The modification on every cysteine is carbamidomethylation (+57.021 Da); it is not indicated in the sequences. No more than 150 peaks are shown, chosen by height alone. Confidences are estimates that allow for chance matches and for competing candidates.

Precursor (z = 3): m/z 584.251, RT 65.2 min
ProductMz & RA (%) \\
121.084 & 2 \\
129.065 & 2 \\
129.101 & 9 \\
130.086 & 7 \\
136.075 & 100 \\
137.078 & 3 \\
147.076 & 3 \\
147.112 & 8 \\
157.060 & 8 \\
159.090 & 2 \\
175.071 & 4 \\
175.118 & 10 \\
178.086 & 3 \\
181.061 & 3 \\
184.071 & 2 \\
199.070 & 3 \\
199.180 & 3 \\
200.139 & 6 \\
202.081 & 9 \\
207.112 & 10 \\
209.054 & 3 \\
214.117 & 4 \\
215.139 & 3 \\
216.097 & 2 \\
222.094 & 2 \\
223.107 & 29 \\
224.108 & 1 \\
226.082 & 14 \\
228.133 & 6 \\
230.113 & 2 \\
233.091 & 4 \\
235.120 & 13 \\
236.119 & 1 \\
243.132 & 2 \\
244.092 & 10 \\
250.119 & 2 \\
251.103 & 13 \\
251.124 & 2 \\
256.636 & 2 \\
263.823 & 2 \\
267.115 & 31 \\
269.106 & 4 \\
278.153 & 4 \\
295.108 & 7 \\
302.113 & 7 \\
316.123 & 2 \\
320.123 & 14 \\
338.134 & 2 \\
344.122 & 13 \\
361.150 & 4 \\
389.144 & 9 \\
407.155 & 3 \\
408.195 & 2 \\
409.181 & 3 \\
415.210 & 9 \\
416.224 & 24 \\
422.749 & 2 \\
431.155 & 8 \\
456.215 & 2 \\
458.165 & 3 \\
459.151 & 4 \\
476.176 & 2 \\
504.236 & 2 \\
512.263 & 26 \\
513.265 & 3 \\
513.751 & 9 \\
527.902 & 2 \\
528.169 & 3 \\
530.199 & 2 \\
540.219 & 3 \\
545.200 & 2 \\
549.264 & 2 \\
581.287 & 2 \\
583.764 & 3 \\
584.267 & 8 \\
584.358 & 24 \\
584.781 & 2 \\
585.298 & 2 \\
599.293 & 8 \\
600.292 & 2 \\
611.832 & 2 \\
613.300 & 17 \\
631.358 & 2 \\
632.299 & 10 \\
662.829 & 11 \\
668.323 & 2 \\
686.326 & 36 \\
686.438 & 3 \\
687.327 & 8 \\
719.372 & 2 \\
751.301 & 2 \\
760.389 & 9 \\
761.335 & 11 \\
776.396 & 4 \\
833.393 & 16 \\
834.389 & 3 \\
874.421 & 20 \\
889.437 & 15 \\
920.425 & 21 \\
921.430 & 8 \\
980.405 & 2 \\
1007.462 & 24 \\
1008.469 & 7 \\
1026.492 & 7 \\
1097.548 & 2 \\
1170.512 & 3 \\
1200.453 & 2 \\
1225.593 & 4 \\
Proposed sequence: ENYSSYSSFSSPHMK [near certain, 99%]
PTMs: none
Formula: C76H107N19O27S
Share of listed intensity explained: 55%
Stretches of unproven order: E1-N2
Annotation:
136.075	immonium Y
686.326	y6
223.107	internal-YS-CO
512.263	y4
1007.462	y9
920.425	y8
833.393	y7
226.082	b2-H2O
320.123	internal-YSS-H2O
235.120	internal-PH
251.103	internal-YS
244.092	b2
415.210	y3
129.101	y1-H2O
389.144	b3-H2O
147.112	y1
921.430	y8 M+1
687.327	y6 M+1
157.060	internal-SS-H2O
599.293	y5
130.086	y1-NH3
1008.469	y9 M+1
278.153	y2
269.106	internal-HM
175.071	internal-SS
233.091	internal-YS-H2O
407.155	b3
513.265	y4 M+1
147.076	internal-SS-CO
409.181	internal-SSPH
137.078	immonium Y M+1
1170.512	y10
834.389	y7 M+1
216.097	a2
668.323	y6-H2O
338.134	internal-YSS
600.292	y5 M+1
256.636	y4(2+)
581.287	y5-H2O
476.176	b4-H2O
504.236	y9(2+)
408.195	y7-H2O(2+)
224.108	internal-YS-CO M+1

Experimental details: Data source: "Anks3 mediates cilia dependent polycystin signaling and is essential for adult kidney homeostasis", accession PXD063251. Species sampled: Mus musculus. The sample: strain: Pkd1 flox/flox; Pax8rtTA; TetOCre; material: primary kidney cell culture; extract: anti-Anks3 immunoprecipitate, 75 kDa gel band. Cleavage enzyme: trypsin. The mass spectrometer used for acquisition was Q Exactive Plus.